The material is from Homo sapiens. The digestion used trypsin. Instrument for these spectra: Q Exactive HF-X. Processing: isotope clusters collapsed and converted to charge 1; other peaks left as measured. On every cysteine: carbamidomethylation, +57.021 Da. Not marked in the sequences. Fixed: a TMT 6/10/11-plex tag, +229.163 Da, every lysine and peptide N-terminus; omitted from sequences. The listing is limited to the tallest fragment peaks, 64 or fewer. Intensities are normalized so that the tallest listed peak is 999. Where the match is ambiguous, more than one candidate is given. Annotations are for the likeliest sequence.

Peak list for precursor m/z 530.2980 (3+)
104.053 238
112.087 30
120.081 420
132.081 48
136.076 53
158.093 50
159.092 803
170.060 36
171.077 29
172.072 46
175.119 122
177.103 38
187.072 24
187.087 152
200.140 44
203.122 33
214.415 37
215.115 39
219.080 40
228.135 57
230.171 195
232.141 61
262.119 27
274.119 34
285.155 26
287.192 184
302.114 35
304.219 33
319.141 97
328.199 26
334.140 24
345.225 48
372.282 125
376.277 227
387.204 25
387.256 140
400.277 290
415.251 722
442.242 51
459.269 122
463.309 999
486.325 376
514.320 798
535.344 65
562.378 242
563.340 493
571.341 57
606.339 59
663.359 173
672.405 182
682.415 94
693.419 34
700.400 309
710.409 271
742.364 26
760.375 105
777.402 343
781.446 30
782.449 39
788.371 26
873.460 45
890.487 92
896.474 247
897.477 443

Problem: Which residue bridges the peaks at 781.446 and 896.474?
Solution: The observed gap, 115.028, agrees with the residue mass of aspartate (D), 115.027.

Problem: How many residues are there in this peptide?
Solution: Residues: 10.

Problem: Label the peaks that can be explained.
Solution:
376.277  y1 +K
463.309  y2 +S
562.378  y3 +V
693.419  y4 +M
287.192  b1 +G
400.277  b2 +I
563.340  b3 +Y
710.409  b4 +F
781.446  b5 +A
896.474  b6 +D
372.282  a2
535.344  a3
682.415  a4
334.140  internal FAD
104.053  imm(M)
120.081  imm(F)
136.076  imm(Y)
230.171  cleaved tag

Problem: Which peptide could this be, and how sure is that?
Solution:
1. GIYFADMVSK 99%